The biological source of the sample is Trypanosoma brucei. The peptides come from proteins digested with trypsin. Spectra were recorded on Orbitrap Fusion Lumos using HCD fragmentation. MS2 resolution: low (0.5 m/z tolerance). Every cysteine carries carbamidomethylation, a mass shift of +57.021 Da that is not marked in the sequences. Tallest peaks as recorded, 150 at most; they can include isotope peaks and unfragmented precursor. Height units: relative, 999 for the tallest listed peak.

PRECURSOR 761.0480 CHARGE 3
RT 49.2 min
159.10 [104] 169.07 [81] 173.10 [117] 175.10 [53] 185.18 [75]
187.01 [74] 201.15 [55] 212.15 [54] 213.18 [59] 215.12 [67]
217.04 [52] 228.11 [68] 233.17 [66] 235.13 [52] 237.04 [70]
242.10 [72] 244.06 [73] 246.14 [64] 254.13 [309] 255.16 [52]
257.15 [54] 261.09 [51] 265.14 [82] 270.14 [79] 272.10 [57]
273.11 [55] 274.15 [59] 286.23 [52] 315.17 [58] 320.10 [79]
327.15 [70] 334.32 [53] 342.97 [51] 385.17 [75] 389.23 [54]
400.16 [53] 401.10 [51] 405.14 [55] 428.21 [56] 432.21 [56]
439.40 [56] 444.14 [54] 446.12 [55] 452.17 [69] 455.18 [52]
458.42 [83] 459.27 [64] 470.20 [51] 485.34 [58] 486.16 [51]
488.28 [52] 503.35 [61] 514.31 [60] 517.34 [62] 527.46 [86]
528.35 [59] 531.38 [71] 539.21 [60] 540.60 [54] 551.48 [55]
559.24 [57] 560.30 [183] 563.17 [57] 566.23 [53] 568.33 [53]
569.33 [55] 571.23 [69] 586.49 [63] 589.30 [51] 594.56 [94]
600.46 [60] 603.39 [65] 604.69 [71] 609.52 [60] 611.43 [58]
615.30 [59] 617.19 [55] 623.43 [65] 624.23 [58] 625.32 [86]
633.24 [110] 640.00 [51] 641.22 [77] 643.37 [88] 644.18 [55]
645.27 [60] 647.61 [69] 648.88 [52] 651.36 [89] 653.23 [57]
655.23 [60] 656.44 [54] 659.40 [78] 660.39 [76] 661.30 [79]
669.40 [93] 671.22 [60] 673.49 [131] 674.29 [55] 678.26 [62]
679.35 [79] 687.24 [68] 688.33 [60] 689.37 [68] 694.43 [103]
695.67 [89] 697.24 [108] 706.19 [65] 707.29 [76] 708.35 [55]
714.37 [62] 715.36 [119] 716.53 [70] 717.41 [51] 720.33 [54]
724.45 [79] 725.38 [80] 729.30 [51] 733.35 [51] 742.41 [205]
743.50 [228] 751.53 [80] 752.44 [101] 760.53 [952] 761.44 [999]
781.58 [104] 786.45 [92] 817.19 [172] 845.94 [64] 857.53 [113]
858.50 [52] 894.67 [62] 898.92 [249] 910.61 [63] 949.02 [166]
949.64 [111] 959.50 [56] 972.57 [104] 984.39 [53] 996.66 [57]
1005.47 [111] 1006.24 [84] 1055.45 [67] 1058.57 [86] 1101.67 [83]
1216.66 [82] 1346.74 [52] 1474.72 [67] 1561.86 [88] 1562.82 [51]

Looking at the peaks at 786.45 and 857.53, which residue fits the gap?
Subtraction gives 71.08, which matches the residue mass of alanine (A) (71.04).

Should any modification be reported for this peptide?
The answer is no.

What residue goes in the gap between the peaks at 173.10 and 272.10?
They sit 99.00 apart, and that matches valine (V) (residue mass 99.07).

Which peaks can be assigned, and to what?
173.10 b2+ | 254.13 b3-H2O+ | 257.15 y2-H2O+ | 272.10 b3+ | 385.17 b4+ | 560.30 y4+ | 633.24 y16+++ | 673.49 y5+ or y11++ | 720.33 b7+ | 781.58 y13++ | 786.45 y6+ | 817.19 y14++ | 857.53 y7+ | 858.50 y7+ isotope | 898.92 y15++ | 949.02 y16++ | 972.57 y8+ | 1005.47 y17++ | 1101.67 y9+ | 1216.66 y10+ | 1474.72 y12+

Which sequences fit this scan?
ATVLTYASEEDEDALLREQK
Estimated confidence: 0.99

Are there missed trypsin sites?
missed=1; after R17.

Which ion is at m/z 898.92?
m/z 898.92 represents y15++, namely the last 15 residues (YASEEDEDALLREQK), charge 2+.